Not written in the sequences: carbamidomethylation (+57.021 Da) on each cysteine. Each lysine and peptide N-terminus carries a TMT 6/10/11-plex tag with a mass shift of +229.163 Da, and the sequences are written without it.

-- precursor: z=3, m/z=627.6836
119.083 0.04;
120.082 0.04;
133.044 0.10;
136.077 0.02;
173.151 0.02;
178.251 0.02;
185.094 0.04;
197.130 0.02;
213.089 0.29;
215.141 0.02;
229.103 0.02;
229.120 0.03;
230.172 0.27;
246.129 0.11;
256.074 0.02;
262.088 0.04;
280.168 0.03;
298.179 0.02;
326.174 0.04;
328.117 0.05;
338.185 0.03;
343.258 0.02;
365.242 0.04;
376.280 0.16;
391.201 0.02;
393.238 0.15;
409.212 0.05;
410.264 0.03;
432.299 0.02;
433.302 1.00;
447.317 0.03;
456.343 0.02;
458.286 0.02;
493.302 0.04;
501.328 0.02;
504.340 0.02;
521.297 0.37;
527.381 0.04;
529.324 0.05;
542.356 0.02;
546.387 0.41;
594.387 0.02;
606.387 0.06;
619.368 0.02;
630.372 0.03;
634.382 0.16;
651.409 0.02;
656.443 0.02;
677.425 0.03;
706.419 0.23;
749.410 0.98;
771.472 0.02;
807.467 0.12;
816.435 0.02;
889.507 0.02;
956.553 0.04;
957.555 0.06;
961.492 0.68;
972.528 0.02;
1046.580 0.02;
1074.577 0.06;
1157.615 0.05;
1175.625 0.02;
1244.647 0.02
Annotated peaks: 433.302 (y2), 749.410 (b4), 961.492 (b6), 546.387 (y3), 521.297 (b2), 213.089 (internal DP), 230.172 (tag ion), 706.419 (y4), 634.382 (b3), 376.280 (y1), 393.238 (b1), 807.467 (y5), 133.044 (C(cam) immonium), 606.387 (a3), 1074.577 (b7), 1157.615 (b8-H2O), 328.117 (internal DPD), 493.302 (a2), 326.174 (internal IDP), 185.094 (internal DP-CO), 262.088 (internal TC), 365.242 (a1), 229.120 (internal ID), 136.077 (Y immonium), 1175.625 (b8), 197.130 (internal LT-H2O), 215.141 (internal LT), 1046.580 (a7)
Assignment: YQIDPDLTCLGK (prob. 0.99)
Mods: only the fixed ones
Molecular formula: C78[13C]8H139N17[15N]2O25S
Theoretical neutral mass: 1880.0119 Da
Precursor mass error: +9.0 ppm
Share of listed intensity explained: 84%
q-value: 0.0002
Protein match: Glutamate-1-semialdehyde 2,1-aminomutase (hemL, B8G2L6)
Protein positions: 258-269
Neutral mass: 1880.029 Da
Residues the ladder does not order: P5-D6

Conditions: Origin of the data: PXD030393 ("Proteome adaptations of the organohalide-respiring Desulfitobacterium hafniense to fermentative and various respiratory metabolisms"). Taxon: Desulfitobacterium hafniense DCB-2. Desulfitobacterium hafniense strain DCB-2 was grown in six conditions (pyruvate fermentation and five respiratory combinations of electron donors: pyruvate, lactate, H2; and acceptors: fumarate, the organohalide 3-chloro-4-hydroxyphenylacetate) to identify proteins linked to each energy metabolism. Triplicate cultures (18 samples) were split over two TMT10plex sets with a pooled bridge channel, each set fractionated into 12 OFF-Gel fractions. The sample: strain: DCB-2; material: cells; extract: OFF-Gel peptide fraction; fraction: 01. Digested with trypsin. Measured on Orbitrap Fusion Lumos (HCD).